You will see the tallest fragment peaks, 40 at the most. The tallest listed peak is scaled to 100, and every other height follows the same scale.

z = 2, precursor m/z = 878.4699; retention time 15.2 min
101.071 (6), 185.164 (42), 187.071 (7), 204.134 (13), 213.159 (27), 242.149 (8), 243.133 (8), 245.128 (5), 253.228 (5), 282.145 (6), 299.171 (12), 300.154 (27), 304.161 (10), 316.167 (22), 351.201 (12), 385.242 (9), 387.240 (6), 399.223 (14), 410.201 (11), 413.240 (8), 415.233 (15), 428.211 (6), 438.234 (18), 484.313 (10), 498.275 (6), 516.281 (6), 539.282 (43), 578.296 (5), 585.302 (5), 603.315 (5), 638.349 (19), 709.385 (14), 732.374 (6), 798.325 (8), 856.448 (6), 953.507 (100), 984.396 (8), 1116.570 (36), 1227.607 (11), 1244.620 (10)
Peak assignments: 101.071 is imm Q, 185.164 is a2, 187.071 is int EG, 204.134 is y2, 213.159 is b2, 242.149 is int LQ, 243.133 is int LE, 245.128 is int PF, 282.145 is int LEG-H2O, 299.171 is int GLQ, 300.154 is int LEG, 316.167 is int PFA, 351.201 is y3, 399.223 is b4, 413.240 is int LEGL, 415.233 is int PFAV, 428.211 is int EGLQ, 438.234 is y4, 516.281 is int PFAVT, 539.282 is y5, 603.315 is int PFAVTS, 638.349 is y6, 709.385 is y7, 856.448 is y8, 953.507 is y9, 1116.570 is y10, 1227.607 is y11-NH3, 1244.620 is y11
Proposed sequence: VLEGLQYPFAVTSFGK
How sure: 0.99
Not ruled out: n/a
Molecular formula: C84H126N18O23; Calculated mass: 1754.9243 Da; Error: +0.5 ppm; Matched intensity: 85%; Backbone bonds with an ion: 12 of 15; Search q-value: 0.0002; Order taken from the database: V1-L2, E3-G4, G15-K16

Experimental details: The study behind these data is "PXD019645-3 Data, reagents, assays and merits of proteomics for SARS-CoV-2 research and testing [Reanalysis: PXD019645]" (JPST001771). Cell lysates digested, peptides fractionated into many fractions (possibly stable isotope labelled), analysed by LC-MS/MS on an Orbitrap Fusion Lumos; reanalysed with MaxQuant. Experimental condition: material: cells. Proteolytic enzyme: trypsin. Instrument used: Orbitrap Fusion Lumos.